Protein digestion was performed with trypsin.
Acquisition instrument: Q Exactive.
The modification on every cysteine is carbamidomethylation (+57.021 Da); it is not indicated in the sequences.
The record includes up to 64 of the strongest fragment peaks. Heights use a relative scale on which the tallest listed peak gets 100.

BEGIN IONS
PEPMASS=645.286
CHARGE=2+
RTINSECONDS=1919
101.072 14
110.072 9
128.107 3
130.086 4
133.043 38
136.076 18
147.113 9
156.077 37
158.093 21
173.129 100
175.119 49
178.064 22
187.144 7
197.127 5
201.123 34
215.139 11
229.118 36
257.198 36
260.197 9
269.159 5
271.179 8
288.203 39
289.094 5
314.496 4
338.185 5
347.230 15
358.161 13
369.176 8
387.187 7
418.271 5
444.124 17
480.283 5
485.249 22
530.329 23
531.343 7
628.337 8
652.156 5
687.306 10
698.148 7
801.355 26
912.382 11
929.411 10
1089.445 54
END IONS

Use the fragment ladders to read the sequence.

The neutral mass calculated from the precursor m/z 645.286 and charge 2+ is 1288.557 Da.

For the y series, read from the C-terminus and start from water plus a proton (19.018):
y1 175.119: +156.101 = R
y2 338.185: +163.066 = Y
y3 485.249: +147.064 = F
y5 687.306: +202.057 = a gap that may be D + S (this step gives no order)
y6 801.355: +114.049 = N
y7 929.411: +128.056 = Q
y8 1089.445: +160.034 = C(+57.02)
How far from the last y ion to MH+? 200.12 = a gap that may be L/I + S, or T + V (this step gives no order)

Combined: (200.12 Da)CQN(202.057 Da)FYR. These steps give only the mass of each gap.

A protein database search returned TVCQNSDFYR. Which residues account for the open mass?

TV accounts for the 200.12 gap (calc. 200.116).
SD accounts for the 202.057 gap (calc. 202.059).
The peptide's calculated mass is 1288.551 Da.

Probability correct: 99%
Marked peaks: 175.119 -> y1, 338.185 -> y2, 485.249 -> y3, 687.306 -> y5, 801.355 -> y6, 929.411 -> y7, 1089.445 -> y8, 201.123 -> b2, 158.093 -> y1-NH3, 912.382 -> y7-NH3, 173.129 -> a2, 289.094 -> internal CQ, 101.072 -> immonium Q, 133.043 -> immonium C(cam), 136.076 -> immonium Y